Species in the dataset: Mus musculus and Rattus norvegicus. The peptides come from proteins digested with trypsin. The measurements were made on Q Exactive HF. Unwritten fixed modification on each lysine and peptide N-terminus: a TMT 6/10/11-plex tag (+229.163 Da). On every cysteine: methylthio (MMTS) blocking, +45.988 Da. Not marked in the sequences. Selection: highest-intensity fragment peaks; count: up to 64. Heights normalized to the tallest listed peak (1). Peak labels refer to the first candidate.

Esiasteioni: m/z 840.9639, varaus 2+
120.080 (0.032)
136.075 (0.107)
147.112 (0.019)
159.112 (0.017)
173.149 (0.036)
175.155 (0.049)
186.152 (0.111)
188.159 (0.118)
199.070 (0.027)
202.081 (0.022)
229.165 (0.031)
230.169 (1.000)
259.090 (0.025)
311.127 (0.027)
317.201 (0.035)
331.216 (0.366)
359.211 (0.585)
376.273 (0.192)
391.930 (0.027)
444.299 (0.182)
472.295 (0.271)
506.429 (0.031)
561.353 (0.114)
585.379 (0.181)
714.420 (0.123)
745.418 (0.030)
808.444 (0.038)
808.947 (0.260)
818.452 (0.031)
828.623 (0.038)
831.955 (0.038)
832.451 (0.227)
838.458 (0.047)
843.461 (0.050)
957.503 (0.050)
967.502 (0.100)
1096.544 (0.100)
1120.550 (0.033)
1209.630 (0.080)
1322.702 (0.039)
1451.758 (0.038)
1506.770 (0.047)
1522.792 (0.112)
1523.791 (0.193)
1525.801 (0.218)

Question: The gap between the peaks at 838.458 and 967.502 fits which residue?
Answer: Spacing 129.044 -> glutamate (E), residue mass 129.043.

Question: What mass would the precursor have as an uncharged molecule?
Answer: 1679.913 Da, where the mass equals 2 times (m/z − 1.00728).

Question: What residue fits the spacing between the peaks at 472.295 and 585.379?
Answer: Observed 113.084, residue mass 113.084, matched to leucine or isoleucine (L/I).

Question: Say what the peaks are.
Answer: imm(Y) (136.075) | intact tag (230.169) | EE internal (259.090) | a1 (331.216) | b1 (359.211) | y1 (376.273) | a2 (444.299) | b2 (472.295) | y3 (561.353) | b3 (585.379) | b4 (714.420) | precursor-H2O++ (831.955) | precursor-NH3++ (832.451) | y5 (838.458) | b5 (843.461) | b6 (957.503) | y6 (967.502) | y7 (1096.544) | y8 (1209.630) | y9 (1322.702)

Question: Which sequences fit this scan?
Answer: Q[Deamidated]ILEENYGQK
Certainty: very high
Not ruled out: none

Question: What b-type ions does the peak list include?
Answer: b1, b2, b3, b4, b5 and b6.

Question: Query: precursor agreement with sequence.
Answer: The calculated m/z is 840.9641, so the error is -0.2 ppm.

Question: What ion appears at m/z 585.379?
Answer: m/z 585.379: b3, the first 3 residues (QIL), charge 1+.